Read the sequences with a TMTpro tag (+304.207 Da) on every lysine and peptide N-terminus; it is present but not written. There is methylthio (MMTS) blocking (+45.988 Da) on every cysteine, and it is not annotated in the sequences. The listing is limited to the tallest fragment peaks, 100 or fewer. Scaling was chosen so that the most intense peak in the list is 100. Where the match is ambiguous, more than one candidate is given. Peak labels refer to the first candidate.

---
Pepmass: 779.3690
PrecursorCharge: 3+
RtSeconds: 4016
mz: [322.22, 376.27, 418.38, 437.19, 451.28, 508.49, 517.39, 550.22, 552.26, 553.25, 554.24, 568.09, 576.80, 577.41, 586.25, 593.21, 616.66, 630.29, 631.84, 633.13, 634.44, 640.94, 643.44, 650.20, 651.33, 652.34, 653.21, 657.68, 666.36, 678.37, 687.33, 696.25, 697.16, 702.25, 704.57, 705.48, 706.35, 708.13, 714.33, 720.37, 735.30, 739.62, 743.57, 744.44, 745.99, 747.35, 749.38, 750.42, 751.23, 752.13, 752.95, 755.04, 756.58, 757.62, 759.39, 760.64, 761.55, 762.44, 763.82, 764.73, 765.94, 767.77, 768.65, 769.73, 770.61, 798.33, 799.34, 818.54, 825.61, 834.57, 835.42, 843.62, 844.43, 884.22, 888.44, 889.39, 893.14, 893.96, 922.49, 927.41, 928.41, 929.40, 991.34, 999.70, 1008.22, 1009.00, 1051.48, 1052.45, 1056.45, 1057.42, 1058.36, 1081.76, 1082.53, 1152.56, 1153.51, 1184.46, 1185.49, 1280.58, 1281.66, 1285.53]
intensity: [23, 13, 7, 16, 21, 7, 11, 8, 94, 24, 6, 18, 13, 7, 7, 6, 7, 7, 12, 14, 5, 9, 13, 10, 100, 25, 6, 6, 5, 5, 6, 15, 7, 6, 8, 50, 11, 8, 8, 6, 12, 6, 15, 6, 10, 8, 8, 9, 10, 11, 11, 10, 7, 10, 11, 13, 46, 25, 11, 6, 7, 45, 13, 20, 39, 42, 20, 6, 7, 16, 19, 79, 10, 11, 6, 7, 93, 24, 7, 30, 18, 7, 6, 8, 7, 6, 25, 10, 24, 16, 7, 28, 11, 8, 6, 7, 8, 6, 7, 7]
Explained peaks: 651.33 [y5 or b4], 552.26 [y4], 893.14 [b14(2+)], 843.62 [b13(2+) or y14(2+)], 705.48 [b11(2+)], 798.33 [y6], 927.41 [y7], 1081.76 [b17(2+)], 1051.48 [b8], 1056.45 [y8], 553.25 [y4 M+1], 322.22 [y2], 799.34 [y6 M+1], 835.42 [b6], 928.41 [y7 M+1], 1057.42 [y8 M+1], 834.57 [b13-H2O(2+) or y14-H2O(2+)], 437.19 [y3], 643.44 [y10(2+)], 376.27 [b1], 576.80 [b9(2+)], 631.84 [b10-H2O(2+)], 751.23 [y12(2+)], 1052.45 [b8 M+1], 640.94 [b10(2+)], 708.13 [y11(2+)], 1152.56 [b9], 550.22 [b3], 1285.53 [y10], 1184.46 [y9], 922.49 [b7], 1280.58 [b10], 720.37 [a5], 1153.51 [b9 M+1]
First choice: ASSTPSSETQEEFVDDFR
Chance of being right: 0.99
Competing matches: none found
Modifications: only the fixed ones
Elemental formula: C93[13C]7H151N23[15N]2O39
Share of listed intensity explained: 54%
Bond coverage: 13 of 17
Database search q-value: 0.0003
Organism: Homo sapiens
Neutral mass: 2335.085 Da

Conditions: Derived from Homo sapiens. The sample: strain: neuroblastoma cell line expressing inducible ALK-BirA*; material: cells; extract: streptavidin pull-down of biotinylated proteins. For digestion, trypsin was used. The fragmentation method was CID, and the measurements were made on Orbitrap Fusion Lumos. Fragment tolerance: 0.5 m/z.